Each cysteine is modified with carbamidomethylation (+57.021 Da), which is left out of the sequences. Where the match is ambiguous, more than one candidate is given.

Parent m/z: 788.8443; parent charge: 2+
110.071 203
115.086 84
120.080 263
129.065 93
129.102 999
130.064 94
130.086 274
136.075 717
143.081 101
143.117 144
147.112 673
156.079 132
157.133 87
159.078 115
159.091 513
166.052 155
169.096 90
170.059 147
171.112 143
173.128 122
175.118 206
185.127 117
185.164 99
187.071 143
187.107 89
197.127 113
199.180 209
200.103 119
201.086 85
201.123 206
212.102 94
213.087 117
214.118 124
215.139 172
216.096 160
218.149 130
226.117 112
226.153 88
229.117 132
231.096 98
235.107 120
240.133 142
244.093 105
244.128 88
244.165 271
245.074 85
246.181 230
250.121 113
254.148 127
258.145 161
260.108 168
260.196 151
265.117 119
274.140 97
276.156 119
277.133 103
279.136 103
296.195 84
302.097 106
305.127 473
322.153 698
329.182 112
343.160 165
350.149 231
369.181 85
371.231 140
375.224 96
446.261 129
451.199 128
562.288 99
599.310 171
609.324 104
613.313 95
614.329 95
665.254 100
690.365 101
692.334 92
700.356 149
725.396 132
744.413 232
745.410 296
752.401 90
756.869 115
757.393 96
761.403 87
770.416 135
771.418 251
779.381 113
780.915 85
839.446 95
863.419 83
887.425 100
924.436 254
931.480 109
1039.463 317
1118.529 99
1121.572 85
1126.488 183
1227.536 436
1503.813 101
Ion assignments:
147.112 → y1
246.181 → y2
375.224 → y3
446.261 → y4
609.324 → y5
924.436 → y8
1039.463 → y9
1126.488 → y10
1227.536 → y11
350.149 → b2
451.199 → b3
129.102 → y1-H2O
130.086 → y1-NH3
322.153 → a2
302.097 → internal DGE
136.075 → Y immonium
159.091 → W immonium
ID: WYTSDGEEYAEVK (99%)
Mods: none
Error: +0.7 ppm
Share of listed intensity explained: 36%
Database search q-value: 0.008
Residues the ladder does not order: W1-Y2, G6-E8

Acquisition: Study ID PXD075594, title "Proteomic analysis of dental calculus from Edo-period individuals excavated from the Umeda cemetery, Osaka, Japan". Conditions of this sample: organism: Homo sapiens; material: dental calculus (archaeological). Digest: trypsin. Spectra were recorded on Q Exactive Plus using HCD fragmentation.